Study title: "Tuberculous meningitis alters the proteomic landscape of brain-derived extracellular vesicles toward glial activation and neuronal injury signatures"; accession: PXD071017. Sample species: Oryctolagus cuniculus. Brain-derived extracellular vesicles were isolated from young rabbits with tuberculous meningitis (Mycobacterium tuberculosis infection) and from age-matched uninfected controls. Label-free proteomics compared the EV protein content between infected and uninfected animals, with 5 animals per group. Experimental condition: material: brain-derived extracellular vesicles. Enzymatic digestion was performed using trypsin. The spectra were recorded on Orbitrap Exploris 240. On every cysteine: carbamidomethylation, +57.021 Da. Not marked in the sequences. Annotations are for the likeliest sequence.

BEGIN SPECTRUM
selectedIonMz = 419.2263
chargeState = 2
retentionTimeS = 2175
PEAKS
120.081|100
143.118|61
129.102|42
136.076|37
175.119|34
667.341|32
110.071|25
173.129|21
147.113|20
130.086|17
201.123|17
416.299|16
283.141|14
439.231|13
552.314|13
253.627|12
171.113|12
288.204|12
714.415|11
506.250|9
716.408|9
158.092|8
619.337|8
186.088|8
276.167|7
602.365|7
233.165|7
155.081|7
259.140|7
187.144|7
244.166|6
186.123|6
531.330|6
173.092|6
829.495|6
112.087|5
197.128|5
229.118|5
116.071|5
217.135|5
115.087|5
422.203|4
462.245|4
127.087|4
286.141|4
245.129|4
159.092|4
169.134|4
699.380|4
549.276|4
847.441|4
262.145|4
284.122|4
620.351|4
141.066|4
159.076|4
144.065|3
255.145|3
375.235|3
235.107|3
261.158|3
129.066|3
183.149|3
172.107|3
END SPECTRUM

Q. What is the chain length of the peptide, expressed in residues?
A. It contains 7 residues.

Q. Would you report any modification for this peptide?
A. No, nothing to report.

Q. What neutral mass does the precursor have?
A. 836.438 Da, obtained as 2 × (m/z − 1.00728).

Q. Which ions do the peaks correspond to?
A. {"175.119": "y1+ +R", "276.167": "y2+ +T", "439.231": "y3+ +Y", "552.314": "y4+ +I", "667.341": "y5+ +D", "171.113": "b2+ +GI", "286.141": "b3+ +D", "158.092": "y1-NH3+", "259.140": "y2-NH3+", "422.203": "y3-NH3+", "143.118": "a2+", "112.087": "imm. R-NH3", "136.076": "imm. Y"}

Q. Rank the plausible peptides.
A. GIDIYTR
Confidence in the match: high
Not ruled out: none

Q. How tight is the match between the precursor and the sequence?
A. The m/z calculates to 419.2269, so the error is -1.4 ppm.

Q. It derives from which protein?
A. N-acyl-aliphatic-L-amino acid amidohydrolase (ACY1, A0A5F9DJR5), residues 387 to 393.

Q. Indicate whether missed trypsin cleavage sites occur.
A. Zero missed sites.